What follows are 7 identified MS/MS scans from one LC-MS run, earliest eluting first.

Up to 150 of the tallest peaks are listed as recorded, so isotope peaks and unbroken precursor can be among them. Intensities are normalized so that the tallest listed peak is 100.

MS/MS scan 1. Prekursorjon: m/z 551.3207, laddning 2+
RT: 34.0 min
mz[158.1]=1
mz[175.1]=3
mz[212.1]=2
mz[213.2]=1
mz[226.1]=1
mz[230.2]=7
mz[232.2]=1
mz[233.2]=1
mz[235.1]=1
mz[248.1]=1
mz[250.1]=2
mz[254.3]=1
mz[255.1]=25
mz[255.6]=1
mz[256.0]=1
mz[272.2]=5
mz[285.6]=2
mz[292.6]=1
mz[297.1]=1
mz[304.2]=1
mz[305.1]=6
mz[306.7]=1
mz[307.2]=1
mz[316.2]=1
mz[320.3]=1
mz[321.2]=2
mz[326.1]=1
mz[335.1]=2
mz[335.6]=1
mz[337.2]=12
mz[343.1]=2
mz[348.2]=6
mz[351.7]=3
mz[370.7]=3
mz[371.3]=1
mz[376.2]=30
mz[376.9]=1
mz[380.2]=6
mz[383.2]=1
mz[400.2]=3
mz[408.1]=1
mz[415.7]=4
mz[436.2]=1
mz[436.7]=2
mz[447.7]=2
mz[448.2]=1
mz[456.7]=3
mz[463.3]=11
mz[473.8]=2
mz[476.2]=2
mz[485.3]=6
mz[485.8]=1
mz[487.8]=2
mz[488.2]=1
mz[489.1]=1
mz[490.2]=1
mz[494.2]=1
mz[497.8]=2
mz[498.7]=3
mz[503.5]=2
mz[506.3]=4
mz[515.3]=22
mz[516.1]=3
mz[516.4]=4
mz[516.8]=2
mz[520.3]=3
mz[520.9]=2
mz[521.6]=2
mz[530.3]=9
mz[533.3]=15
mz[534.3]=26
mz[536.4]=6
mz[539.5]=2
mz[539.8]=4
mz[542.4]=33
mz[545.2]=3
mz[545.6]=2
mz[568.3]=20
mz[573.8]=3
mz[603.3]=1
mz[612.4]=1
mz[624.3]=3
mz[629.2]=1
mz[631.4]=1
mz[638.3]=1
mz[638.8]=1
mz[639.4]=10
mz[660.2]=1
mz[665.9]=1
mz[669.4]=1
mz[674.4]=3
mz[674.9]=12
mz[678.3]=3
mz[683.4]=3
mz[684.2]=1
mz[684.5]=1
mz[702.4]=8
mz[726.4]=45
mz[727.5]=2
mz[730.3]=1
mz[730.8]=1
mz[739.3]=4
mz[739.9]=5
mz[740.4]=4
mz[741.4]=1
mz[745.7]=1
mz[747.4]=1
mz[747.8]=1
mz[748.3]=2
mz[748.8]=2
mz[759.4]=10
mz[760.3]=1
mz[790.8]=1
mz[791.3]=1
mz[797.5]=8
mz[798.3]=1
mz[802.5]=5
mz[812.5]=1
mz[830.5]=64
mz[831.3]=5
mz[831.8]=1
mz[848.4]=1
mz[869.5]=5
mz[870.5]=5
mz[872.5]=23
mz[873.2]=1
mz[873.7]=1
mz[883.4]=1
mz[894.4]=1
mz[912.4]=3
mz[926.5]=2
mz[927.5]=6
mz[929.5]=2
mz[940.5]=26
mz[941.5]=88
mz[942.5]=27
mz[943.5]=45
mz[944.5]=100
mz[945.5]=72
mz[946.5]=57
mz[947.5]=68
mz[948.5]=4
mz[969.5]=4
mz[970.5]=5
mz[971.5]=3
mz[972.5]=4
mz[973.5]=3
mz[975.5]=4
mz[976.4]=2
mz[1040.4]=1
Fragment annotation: y1 = 175.1, y2 = 272.2, y4 = 400.2, y6 = 568.3, y7 = 639.4, y8 = 726.4, b1 = 376.2, b2 = 463.3, b3 = 534.3, b5 = 702.4, b6 = 759.4, b7 = 830.5, b8 = 927.5, y2-NH3 = 255.1, a1 = 348.2, a3 = 506.3, a5 = 674.4, a7 = 802.5, precursor-H2O^2+ = 542.4, y8 iso1 = 727.5, b6 iso1 = 760.3, b7 iso1 = 831.3
Best candidate: [TMTpro]-ASAPAGAPR (prob. 99%)
Intensity explained: 28%
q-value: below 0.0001
Observed mass: 1100.627 Da

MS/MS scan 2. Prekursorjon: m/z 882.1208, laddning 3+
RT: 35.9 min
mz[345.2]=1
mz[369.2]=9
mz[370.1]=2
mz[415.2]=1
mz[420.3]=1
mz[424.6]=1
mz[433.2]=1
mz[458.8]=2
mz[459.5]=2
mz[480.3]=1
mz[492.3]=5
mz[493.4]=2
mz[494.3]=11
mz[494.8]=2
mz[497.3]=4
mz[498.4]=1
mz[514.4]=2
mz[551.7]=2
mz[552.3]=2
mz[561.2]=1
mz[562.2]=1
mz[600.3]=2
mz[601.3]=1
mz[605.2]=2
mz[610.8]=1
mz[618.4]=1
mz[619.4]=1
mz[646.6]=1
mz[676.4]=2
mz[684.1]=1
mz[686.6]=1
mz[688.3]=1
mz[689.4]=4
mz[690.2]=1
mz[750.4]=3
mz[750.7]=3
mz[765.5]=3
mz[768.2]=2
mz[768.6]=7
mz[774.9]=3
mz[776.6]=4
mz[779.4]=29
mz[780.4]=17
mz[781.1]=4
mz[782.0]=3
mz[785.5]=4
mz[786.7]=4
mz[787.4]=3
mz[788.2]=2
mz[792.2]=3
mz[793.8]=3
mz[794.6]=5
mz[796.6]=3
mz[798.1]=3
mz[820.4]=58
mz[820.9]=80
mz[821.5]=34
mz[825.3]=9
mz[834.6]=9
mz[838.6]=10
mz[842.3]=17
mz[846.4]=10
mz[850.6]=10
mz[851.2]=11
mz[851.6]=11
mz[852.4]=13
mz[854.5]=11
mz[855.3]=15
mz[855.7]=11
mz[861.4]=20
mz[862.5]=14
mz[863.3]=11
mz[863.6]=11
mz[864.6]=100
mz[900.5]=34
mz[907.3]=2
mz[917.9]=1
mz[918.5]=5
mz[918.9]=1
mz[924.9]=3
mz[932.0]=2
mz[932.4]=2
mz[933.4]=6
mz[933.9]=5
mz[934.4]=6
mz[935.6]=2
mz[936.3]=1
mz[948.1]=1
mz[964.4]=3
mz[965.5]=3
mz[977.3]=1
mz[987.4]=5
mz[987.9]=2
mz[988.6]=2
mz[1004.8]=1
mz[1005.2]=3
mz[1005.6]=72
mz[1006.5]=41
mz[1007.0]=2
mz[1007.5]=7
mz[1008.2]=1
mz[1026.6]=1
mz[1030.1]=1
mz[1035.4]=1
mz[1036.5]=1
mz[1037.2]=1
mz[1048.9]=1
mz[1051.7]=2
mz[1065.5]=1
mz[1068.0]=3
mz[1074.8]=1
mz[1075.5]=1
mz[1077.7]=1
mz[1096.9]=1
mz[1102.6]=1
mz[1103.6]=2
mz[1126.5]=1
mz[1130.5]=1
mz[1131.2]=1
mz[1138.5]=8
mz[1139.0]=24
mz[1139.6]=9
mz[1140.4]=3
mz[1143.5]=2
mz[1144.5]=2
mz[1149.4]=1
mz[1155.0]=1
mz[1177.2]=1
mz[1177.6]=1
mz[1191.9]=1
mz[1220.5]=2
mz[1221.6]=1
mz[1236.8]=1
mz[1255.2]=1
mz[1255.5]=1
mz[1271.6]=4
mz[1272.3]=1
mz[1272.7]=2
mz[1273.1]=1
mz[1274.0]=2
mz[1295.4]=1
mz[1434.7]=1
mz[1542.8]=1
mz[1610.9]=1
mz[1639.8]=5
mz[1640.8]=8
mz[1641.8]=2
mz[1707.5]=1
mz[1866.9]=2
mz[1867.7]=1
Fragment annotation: y3 = 369.2, y4 = 497.3, y7 = 779.4, y9 = 964.4, y16 = 1639.8, y16^2+ = 820.9, y17^2+ = 855.7, b4 = 689.4, b5 = 776.6, b8 = 1005.6, b17^2+ = 933.4, b21^2+ = 1139.0, y21-H2O^2+ = 1005.2, b8-H2O = 987.4, b14-H2O^2+ = 796.6, y3 iso1 = 370.1, y4 iso1 = 498.4, b4 iso1 = 690.2, y7 iso1 = 780.4, b8 iso1 = 1006.5
Best candidate: [TMTpro]-QQGASASAPPPQGQAGQPGQQPPR (prob. 90%)
Intensity explained: 33%
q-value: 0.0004
Observed mass: 2643.341 Da

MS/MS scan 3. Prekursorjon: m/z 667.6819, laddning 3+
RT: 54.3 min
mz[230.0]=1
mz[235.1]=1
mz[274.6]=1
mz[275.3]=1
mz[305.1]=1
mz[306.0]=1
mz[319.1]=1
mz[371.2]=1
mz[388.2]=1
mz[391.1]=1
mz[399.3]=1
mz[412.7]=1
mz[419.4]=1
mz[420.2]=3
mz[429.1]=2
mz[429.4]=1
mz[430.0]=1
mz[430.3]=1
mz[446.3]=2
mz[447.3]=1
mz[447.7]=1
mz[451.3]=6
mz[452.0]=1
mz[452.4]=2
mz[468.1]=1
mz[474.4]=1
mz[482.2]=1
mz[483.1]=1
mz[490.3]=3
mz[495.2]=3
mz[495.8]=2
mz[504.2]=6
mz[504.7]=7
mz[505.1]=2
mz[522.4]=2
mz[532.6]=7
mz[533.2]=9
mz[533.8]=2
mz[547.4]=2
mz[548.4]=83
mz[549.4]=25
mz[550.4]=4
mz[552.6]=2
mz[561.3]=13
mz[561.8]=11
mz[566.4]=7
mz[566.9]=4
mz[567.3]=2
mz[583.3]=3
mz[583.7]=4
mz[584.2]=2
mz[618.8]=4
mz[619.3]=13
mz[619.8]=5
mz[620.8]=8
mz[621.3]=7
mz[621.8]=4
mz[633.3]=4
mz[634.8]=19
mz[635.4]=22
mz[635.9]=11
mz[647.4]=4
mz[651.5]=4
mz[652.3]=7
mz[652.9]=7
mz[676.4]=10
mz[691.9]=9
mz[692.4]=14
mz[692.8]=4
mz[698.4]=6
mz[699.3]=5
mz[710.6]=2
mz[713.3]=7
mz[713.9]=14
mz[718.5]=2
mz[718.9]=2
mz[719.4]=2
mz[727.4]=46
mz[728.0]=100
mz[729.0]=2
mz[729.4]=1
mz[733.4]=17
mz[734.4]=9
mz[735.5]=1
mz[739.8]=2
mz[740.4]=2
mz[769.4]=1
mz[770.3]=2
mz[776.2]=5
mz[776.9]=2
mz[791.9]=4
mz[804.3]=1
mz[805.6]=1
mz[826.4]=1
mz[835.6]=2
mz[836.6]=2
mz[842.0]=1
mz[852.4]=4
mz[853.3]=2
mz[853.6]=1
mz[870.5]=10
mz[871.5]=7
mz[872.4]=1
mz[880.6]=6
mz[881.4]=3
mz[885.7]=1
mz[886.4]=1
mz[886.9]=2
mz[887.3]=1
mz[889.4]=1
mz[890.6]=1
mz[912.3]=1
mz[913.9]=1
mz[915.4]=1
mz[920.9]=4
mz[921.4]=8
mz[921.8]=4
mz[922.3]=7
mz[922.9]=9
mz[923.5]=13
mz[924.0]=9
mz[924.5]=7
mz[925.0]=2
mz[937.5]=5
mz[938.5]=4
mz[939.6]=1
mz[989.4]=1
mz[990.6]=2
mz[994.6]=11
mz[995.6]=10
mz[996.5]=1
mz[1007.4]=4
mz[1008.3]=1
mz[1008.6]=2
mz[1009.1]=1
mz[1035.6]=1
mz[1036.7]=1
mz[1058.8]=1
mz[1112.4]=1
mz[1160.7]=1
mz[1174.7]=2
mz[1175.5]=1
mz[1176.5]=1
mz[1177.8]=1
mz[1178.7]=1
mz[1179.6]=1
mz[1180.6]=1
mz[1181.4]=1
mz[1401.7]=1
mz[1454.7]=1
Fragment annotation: y1 = 451.3, y2 = 548.4, y3 = 619.3, y4 = 676.4, y5 = 733.4, y6 = 880.6, y7 = 937.5, y8 = 994.6, y9^2+ = 566.4, y11^2+ = 652.3, b1 = 420.2, b2 = 583.3, b3 = 698.4, b5 = 870.5, b6 = 1007.4, b6^2+ = 504.2, b7^2+ = 533.2, b8^2+ = 561.3, b9^2+ = 634.8, b11^2+ = 691.9, b12^2+ = 727.4, b5-H2O = 852.4, y2 iso1 = 549.4, y5 iso1 = 734.4, b5-H2O iso1 = 853.3, y6 iso1 = 881.4, y7 iso1 = 938.5, b6 iso1 = 1008.3
Best candidate: [TMTpro]-DYDATHGGFGGAPK[TMTpro] (prob. 99%)
Intensity explained: 43%
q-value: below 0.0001
Observed mass: 2000.024 Da

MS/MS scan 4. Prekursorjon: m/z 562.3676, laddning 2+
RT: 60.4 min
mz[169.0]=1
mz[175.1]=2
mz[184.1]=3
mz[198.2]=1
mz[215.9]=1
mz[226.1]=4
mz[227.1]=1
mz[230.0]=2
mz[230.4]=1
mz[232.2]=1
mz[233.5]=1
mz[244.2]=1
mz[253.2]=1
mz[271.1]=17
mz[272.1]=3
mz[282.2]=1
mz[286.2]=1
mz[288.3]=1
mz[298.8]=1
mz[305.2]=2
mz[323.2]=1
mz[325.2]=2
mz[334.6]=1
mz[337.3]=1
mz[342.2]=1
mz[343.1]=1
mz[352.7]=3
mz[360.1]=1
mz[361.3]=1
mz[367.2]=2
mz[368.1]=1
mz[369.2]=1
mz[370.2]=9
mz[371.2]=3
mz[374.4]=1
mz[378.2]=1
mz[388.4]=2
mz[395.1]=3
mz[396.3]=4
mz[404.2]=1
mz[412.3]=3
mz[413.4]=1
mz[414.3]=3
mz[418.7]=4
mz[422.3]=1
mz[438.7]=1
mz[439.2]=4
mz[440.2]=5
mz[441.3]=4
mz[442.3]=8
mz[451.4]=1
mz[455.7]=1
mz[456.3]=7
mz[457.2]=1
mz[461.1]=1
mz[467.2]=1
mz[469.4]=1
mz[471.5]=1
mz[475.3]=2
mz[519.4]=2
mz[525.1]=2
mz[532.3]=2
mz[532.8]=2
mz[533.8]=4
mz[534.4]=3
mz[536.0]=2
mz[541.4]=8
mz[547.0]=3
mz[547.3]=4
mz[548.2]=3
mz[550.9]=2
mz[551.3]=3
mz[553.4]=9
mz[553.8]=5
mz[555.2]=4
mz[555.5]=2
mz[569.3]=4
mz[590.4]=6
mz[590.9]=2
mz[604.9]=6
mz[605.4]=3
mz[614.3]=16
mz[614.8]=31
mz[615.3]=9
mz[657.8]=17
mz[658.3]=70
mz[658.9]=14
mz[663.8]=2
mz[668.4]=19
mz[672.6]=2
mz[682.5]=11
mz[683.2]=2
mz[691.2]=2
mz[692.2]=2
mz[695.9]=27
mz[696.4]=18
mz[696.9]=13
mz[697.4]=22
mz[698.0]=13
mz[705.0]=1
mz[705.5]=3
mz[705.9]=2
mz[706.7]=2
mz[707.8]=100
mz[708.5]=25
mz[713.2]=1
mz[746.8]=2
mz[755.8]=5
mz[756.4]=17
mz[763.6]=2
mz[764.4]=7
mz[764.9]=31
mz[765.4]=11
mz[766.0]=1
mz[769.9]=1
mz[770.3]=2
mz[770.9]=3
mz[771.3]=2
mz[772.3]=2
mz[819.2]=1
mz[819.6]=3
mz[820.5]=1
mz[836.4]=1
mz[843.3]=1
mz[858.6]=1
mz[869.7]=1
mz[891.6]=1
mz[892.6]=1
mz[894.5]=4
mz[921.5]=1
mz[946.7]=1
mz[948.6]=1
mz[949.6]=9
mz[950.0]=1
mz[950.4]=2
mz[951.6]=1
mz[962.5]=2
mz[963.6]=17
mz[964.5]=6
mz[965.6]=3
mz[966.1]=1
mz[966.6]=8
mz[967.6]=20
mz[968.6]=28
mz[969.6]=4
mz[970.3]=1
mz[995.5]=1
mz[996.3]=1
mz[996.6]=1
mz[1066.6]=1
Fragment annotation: y4 = 456.3, y5 = 569.3, y6 = 682.5, b1 = 442.3, b2 = 555.2, b3 = 668.4, b4 = 765.4, b6 = 949.6, y2-NH3 = 271.1, y4-NH3 = 439.2, a1 = 414.3, precursor-H2O^2+ = 553.4, y4 iso1 = 457.2
Best candidate: [TMTpro]-HLLPALR (prob. 90%)
Intensity explained: 13%
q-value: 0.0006
Observed mass: 1122.721 Da

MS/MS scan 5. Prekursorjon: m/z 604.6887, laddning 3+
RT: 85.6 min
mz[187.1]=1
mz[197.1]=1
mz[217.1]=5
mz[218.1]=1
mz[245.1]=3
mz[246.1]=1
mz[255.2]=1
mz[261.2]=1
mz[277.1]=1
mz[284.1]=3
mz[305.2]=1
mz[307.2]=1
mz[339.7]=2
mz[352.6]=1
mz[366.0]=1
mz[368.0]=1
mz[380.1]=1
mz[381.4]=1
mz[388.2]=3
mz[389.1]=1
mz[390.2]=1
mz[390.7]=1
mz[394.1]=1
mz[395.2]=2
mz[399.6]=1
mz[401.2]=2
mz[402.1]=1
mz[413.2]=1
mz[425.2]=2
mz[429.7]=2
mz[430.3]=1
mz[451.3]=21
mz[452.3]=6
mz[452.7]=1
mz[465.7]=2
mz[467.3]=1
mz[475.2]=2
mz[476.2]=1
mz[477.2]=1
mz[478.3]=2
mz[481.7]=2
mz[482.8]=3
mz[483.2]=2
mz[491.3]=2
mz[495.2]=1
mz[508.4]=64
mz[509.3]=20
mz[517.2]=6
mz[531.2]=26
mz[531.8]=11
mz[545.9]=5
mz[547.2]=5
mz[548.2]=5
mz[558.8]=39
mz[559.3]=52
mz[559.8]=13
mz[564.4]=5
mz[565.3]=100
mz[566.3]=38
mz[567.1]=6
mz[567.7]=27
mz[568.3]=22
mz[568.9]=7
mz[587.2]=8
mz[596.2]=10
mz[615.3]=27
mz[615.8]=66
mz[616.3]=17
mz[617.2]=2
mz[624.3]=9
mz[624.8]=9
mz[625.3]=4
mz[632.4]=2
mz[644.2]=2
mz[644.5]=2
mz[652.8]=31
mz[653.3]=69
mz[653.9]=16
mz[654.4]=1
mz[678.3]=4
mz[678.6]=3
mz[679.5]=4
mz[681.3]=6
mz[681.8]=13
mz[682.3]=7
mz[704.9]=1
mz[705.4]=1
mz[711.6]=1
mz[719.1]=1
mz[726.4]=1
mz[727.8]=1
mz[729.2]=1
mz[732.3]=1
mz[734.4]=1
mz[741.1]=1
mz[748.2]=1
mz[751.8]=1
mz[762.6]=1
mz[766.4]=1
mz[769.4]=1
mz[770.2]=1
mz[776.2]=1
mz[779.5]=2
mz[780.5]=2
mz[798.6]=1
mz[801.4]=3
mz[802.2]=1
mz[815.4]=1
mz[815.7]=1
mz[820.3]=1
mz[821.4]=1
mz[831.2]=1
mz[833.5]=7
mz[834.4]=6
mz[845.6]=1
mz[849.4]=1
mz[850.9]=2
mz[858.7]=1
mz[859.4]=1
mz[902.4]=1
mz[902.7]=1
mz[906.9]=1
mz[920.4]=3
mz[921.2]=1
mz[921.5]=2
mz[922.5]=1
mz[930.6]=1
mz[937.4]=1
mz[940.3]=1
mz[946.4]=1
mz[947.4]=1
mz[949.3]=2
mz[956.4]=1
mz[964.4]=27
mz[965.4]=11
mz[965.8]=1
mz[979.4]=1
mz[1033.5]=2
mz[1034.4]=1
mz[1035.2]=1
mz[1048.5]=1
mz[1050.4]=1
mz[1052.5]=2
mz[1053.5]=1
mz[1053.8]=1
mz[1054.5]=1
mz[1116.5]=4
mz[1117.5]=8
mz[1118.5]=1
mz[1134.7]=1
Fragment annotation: y1 = 451.3, y2 = 508.4, y3 = 565.3, y4 = 678.3, y4^2+ = 339.7, b4 = 833.5, b5 = 920.4, b6^2+ = 517.2, b7^2+ = 567.7, b8^2+ = 624.8, b9^2+ = 653.3, b10^2+ = 681.8, y3-H2O = 547.2, y3-NH3 = 548.2, b2-H2O = 587.2, b7-NH3 = 1117.5, b7-H2O^2+ = 558.8, b8-H2O^2+ = 615.3, y1 iso1 = 452.3, y2 iso1 = 509.3, y3 iso1 = 566.3, b7-NH3 iso1 = 1118.5
Best candidate: [TMTpro]-WNVESLTLGGK[TMTpro] (prob. 99%)
Intensity explained: 49%
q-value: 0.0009
Observed mass: 1811.044 Da

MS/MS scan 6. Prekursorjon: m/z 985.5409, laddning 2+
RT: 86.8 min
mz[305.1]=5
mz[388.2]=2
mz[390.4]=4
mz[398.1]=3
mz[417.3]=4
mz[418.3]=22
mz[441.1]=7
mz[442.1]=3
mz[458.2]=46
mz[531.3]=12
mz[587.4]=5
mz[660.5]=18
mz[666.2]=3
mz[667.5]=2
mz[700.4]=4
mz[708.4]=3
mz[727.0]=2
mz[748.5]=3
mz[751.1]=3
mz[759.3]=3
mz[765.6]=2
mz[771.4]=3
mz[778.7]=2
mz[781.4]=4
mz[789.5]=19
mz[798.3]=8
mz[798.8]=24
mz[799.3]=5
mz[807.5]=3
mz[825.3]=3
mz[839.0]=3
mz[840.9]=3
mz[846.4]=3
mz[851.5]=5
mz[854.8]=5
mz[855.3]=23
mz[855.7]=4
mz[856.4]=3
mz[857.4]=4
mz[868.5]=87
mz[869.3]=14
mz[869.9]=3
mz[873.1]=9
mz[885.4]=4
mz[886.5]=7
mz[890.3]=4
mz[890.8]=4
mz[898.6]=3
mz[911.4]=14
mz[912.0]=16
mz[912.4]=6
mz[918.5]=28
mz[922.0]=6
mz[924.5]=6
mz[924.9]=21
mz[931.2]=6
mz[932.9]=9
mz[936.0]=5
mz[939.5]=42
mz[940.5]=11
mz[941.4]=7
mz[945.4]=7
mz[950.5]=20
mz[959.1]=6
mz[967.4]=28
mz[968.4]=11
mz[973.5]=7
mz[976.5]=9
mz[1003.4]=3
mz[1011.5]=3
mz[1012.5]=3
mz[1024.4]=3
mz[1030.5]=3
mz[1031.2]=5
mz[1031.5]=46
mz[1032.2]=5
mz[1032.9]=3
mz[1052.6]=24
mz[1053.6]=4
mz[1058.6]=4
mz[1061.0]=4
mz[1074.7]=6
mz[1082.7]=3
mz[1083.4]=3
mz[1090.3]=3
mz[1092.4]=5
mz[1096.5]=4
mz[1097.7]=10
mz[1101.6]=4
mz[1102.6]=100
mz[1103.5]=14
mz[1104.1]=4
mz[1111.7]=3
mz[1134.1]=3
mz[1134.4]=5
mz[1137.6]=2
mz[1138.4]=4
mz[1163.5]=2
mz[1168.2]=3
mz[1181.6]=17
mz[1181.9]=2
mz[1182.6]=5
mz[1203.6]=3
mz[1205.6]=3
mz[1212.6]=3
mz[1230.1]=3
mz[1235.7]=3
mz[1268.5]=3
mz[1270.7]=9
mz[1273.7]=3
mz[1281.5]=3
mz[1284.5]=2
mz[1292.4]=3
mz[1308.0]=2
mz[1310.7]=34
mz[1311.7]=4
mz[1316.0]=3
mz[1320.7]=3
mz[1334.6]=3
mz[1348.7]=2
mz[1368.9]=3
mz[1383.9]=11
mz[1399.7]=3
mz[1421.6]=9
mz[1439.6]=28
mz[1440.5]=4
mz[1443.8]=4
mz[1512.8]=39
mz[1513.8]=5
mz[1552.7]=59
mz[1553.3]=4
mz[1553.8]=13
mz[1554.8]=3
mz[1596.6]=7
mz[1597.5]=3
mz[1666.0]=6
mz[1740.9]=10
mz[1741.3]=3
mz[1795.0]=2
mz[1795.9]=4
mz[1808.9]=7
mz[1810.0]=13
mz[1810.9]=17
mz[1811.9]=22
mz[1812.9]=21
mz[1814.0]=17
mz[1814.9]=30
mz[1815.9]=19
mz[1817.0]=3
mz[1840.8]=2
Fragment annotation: y4 = 458.2, y5 = 587.4, y6 = 700.4, y8 = 868.5, y9 = 939.5, y10 = 1052.6, y11 = 1181.6, y12 = 1310.7, y13 = 1439.6, y14 = 1552.7, b1 = 418.3, b2 = 531.3, b3 = 660.5, b4 = 789.5, b5 = 918.5, b6 = 1031.5, b7 = 1102.6, b9 = 1270.7, b10 = 1383.9, b11 = 1512.8, b14 = 1795.9, y8-NH3 = 851.5, y13-H2O = 1421.6, a1 = 390.4, precursor-H2O^2+ = 976.5, y8 iso1 = 869.3, y9 iso1 = 940.5, y10 iso1 = 1053.6, b7 iso1 = 1103.5, y12 iso1 = 1311.7, y13 iso1 = 1440.5, b11 iso1 = 1513.8
Best candidate: [TMTpro]-ILEEELAPALEPGER (prob. 99%)
Intensity explained: 51%
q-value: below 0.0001
Observed mass: 1969.067 Da

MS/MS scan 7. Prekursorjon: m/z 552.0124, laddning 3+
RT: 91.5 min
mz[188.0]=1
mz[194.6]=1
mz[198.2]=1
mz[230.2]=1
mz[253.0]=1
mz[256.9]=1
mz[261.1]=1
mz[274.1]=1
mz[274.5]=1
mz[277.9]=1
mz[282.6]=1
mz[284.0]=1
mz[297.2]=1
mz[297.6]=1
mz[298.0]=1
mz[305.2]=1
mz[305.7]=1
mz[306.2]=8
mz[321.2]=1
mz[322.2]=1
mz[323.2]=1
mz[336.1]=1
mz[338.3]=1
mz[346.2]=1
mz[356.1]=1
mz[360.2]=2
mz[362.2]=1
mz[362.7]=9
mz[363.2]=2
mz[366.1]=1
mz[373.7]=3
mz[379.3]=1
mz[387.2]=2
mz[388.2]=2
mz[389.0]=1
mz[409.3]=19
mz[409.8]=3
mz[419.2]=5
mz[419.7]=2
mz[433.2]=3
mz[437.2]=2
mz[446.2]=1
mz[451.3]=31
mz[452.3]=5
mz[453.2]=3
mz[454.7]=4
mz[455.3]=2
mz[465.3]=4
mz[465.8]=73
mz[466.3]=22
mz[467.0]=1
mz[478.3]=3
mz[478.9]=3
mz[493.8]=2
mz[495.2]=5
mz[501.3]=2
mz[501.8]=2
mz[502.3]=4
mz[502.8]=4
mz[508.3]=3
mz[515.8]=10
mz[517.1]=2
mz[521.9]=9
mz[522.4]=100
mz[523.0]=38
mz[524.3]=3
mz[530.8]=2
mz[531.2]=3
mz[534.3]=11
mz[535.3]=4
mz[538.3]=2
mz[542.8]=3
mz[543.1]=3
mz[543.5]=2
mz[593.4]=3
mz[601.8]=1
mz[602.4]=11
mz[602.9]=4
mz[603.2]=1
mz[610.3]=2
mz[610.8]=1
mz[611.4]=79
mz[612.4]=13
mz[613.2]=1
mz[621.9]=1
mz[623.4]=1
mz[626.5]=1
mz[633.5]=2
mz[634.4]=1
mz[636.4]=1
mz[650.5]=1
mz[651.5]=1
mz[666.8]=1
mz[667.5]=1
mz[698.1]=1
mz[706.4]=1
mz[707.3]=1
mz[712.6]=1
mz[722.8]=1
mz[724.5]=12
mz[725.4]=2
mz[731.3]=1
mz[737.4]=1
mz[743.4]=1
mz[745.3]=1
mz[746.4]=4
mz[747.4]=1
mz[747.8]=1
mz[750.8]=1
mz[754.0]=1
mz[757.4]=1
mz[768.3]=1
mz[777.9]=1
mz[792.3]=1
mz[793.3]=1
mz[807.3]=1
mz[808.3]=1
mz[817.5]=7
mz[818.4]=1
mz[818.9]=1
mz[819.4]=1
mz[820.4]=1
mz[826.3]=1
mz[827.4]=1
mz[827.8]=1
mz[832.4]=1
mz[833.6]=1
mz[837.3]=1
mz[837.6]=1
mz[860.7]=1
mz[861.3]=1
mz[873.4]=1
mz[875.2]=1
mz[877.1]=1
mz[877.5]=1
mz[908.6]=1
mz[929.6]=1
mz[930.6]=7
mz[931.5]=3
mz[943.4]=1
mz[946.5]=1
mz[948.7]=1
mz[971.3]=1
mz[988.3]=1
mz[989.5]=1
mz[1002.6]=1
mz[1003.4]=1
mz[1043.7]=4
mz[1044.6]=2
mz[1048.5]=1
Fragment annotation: y1 = 451.3, y2 = 611.4, y2^2+ = 306.2, y3 = 724.5, y3^2+ = 362.7, y4^2+ = 419.2, y5^2+ = 454.7, b4 = 746.4, b4^2+ = 373.7, b5 = 817.5, b5^2+ = 409.3, b6 = 930.6, b6^2+ = 465.8, b7 = 1043.7, b7^2+ = 522.4, b8^2+ = 602.4, y1 iso1 = 452.3, y2 iso1 = 612.4, y3 iso1 = 725.4, b4 iso1 = 747.4, b5 iso1 = 818.4, b6 iso1 = 931.5, b7 iso1 = 1044.6
Best candidate: [TMTpro]-SQLIALLC[Carbamidomethyl]K[TMTpro] (prob. 99%)
Intensity explained: 63%
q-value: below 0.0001
Observed mass: 1653.015 Da

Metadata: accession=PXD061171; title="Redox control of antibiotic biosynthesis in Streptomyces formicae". Sample species: Streptomyces formicae. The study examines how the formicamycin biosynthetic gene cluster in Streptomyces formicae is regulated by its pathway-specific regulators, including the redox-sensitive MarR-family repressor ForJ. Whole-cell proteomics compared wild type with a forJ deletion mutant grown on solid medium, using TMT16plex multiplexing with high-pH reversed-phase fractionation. enzyme=trypsin. Instrument: Orbitrap Eclipse (fragmentation by CID). The fragment scans are low resolution (about ±0.5 m/z).